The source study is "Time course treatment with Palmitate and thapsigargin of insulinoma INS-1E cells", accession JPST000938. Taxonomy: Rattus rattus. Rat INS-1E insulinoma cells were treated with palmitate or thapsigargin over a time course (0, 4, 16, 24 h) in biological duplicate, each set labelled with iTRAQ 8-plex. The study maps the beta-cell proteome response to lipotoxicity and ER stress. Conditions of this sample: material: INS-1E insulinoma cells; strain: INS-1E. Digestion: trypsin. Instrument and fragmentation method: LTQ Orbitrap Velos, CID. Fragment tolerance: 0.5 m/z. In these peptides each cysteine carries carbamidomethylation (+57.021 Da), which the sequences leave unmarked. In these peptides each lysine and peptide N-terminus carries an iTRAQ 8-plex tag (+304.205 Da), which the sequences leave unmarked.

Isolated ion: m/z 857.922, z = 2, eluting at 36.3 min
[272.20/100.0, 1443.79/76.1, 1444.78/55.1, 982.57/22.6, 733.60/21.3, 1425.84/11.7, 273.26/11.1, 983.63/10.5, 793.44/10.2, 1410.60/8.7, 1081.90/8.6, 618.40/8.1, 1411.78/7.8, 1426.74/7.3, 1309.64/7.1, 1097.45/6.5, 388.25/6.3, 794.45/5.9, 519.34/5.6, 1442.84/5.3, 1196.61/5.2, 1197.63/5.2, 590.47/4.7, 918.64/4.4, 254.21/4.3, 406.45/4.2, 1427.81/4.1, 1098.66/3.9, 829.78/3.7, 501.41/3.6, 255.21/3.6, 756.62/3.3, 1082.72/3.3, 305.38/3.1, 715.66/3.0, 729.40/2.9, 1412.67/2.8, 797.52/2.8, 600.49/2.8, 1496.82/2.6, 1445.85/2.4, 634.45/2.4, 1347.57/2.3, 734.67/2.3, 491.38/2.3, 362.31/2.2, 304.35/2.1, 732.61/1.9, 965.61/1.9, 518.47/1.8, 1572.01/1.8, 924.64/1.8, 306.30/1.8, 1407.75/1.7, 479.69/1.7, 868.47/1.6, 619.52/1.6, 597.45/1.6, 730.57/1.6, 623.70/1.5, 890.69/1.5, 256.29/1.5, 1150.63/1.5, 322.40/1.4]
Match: TLVDNAYSCDPR (firm, 99%)
Calculated mass: 1713.8299 Da | Bonds covered: 7 of 11 | Precursor neutral mass: 1713.829 Da
Assignments:
254.21 y_2-H2O+
272.20 y_2+
406.45 b_1+
491.38 a_2+
501.41 b_2-H2O+
519.34 b_2+
590.47 a_3+
600.49 b_3-H2O+
618.40 b_3+
619.52 b_3+ isotope
634.45 y_5+
715.66 b_4-H2O+
733.60 b_4+
734.67 b_4+ isotope
797.52 y_6+
918.64 b_6+
982.57 y_8+
983.63 y_8+ isotope
1081.90 b_7+
1082.72 b_7+ isotope
1097.45 y_9+
1196.61 y_10+
1309.64 y_11+
1425.84 b_10-H2O+
1443.79 b_10+
1444.78 b_10+ isotope